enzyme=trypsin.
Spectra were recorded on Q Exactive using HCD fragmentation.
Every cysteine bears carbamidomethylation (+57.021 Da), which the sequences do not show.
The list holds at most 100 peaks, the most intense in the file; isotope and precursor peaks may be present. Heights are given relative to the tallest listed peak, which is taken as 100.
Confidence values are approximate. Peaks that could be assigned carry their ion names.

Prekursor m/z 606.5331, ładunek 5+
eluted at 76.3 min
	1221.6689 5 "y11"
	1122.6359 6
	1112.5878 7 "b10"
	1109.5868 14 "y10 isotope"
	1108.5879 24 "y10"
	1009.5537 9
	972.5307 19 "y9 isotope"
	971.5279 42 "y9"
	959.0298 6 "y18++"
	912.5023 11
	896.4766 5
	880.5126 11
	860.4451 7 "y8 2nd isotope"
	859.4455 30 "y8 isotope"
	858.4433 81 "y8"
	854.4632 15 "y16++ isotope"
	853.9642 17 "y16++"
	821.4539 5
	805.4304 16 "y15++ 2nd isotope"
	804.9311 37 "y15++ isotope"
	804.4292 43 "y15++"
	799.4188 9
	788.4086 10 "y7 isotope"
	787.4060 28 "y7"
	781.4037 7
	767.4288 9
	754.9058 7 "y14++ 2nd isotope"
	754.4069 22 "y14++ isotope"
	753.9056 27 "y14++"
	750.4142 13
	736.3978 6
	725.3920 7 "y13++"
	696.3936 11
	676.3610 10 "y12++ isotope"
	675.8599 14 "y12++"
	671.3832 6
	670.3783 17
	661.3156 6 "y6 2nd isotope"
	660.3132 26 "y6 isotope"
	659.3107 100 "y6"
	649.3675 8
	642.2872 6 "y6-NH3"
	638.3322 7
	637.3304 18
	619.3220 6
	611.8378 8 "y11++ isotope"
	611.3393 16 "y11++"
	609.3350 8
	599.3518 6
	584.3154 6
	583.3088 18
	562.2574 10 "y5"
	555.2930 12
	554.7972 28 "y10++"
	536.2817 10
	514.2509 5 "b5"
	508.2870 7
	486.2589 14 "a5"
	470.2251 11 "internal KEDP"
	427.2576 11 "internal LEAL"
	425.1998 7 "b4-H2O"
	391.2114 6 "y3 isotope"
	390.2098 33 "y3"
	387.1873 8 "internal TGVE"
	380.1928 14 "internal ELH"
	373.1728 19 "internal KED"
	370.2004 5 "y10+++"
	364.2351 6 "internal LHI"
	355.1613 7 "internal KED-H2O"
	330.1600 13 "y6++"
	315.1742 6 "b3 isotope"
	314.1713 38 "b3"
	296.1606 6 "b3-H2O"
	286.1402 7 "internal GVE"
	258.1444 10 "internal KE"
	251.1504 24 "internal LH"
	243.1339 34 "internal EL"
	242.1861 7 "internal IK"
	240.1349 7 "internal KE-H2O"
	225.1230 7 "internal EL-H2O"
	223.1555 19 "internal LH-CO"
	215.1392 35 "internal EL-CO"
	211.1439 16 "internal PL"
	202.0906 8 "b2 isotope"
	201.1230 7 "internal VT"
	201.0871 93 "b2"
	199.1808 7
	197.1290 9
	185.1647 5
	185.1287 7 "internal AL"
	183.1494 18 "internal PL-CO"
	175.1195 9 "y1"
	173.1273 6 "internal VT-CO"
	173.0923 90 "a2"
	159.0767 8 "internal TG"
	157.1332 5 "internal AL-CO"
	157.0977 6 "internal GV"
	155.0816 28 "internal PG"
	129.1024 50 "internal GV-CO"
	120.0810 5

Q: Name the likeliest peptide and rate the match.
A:
#1 AELEALIKEDPLVTGVELHIAKPGDNTR: 99%

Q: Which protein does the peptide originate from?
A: Glycine reductase complex proprotein GrdE2 (grdE-2, Q73KU7), residues 31 to 58.